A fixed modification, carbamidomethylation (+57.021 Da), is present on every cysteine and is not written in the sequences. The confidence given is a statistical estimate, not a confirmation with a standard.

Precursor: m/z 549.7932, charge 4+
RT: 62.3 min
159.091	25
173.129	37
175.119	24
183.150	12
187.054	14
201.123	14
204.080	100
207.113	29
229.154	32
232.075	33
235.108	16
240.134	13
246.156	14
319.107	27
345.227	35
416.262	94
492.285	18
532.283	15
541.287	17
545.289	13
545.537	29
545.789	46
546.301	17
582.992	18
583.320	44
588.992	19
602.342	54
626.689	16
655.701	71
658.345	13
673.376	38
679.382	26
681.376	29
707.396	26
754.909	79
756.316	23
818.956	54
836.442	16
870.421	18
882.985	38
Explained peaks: {"175.119": "y1 +R", "246.156": "y2 +A", "345.227": "y3 +V", "416.262": "y4 +A", "602.342": "y5 +W", "673.376": "y6 +A", "681.376": "y12^2+", "754.909": "y13^2+ +F", "818.956": "y14^2+ +K", "546.301": "y14^3+", "882.985": "y15^2+ +Q", "588.992": "y15^3+", "626.689": "y16^3+ +L", "655.701": "y17^3+ +S", "679.382": "y18^3+ +A", "232.075": "b2 +CA", "319.107": "b3 +S", "532.283": "b14^3+", "204.080": "a2", "545.289": "precursor-H2O^4+", "545.537": "precursor-NH3^4+", "173.129": "internal-SL-CO", "201.123": "internal-SL", "159.091": "W immonium", "545.789": "precursor-NH3^4+ iso1"}
Candidate: CASLQKFGERAFKAWAVAR
Confidence: confident
Also possible: none in contention
Chemical formula: C99H154N30O25S; Theoretical neutral mass: 2195.1422 Da; Mass error: +0.7 ppm; Share of listed intensity explained: 75%; Bonds covered: 13 of 18; Neutral mass: 2195.144 Da; Stretches of unproven order: G8-K13

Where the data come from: Sample species: Homo sapiens. Experimental condition: material: lung tissue; clinical group: lung adenocarcinoma tumor; method: nanoLC-MS/MS, Q Exactive Plus, data-dependent, label-free. Cleavage enzyme: trypsin. The experiment used HCD for fragmentation.